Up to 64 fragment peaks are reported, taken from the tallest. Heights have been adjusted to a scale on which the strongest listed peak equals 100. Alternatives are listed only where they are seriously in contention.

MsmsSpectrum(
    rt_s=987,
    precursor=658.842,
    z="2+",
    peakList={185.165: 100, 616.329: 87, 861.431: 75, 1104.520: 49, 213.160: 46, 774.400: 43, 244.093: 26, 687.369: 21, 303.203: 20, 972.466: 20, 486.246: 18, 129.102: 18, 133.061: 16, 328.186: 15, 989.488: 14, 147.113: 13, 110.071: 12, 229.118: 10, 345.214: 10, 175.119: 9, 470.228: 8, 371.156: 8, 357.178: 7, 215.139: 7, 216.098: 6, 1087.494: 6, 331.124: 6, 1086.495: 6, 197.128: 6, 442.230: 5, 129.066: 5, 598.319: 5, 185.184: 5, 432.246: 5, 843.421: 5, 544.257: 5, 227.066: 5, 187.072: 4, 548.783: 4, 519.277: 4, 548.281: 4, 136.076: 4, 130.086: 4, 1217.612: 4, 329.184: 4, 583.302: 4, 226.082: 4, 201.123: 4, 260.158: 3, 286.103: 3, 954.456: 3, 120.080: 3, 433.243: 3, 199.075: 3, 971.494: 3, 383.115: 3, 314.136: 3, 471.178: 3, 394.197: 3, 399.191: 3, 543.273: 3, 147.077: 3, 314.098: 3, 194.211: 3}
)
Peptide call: VLDQSSAPSEGVK (99%)
Elemental formula: C55H93N15O22
Bond coverage: 11 of 12
From protein: cysteine--tRNA ligase (BJF96_g6768, A0A2J8CUM2)
Species: Verticillium dahliae
Interpreted peaks: y1-H2O+ (129.102) | y1-NH3+ (130.086) | y1+ (147.113) | a2+ (185.165) | internal-EG (187.072) | internal-LD-CO (201.123) | b2+ (213.160) | internal-QS (216.098) | internal-LD (229.118) | internal-DQ (244.093) | y3+ (303.203) | internal-PSE (314.136) | b3+ (328.186) | internal-DQS (331.124) | internal-LDQ (357.178) | internal-PSEG (371.156) | y4+ (432.246) | internal-PSEGV (470.228) | y10-H2O++ (486.246) | y5+ (519.277) | b5+ (543.273) | y6-H2O+ (598.319) | y6+ (616.329) | y7+ (687.369) | y8+ (774.400) | y9-H2O+ (843.421) | y9+ (861.431) | y10-NH3+ (972.466) | y10+ (989.488) | y11-H2O+ (1086.495) | y11-NH3+ (1087.494) | y11+ (1104.520) | y12+ (1217.612)

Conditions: Protease: trypsin. Fragmentation: HCD; instrument: Q Exactive.